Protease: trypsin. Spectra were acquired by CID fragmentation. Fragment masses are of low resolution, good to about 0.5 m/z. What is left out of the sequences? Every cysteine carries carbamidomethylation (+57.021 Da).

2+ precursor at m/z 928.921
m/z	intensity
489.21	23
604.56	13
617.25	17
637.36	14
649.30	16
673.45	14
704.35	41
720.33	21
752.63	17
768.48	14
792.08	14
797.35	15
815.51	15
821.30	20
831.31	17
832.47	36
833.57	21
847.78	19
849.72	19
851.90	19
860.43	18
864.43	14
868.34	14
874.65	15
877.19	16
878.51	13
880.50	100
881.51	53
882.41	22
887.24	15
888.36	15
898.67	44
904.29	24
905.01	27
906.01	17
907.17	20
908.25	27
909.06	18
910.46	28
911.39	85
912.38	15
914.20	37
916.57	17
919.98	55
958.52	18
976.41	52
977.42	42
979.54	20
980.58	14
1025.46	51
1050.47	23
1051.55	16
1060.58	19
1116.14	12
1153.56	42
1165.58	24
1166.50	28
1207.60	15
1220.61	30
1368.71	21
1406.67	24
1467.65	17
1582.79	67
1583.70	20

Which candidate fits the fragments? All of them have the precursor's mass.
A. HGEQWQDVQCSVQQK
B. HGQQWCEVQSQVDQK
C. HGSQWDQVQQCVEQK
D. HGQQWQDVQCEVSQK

(B)
Matching the b and y ions to the spectrum gives 8 for A, 16 for B, 3 for C and 11 for D.

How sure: 0.99
Labelled peaks:
m/z 489.21: y4
m/z 617.25: y5
m/z 637.36: b5
m/z 704.35: y6
m/z 792.08: b13^2
m/z 797.35: b6
m/z 832.47: y7
m/z 833.57: y7+i
m/z 860.43: y14^2
m/z 919.98: p-18^2
m/z 1025.46: b8
m/z 1060.58: y9
m/z 1153.56: b9
m/z 1220.61: y10
m/z 1368.71: b11
m/z 1406.67: y11
m/z 1467.65: b12
m/z 1582.79: b13
m/z 1583.70: b13+i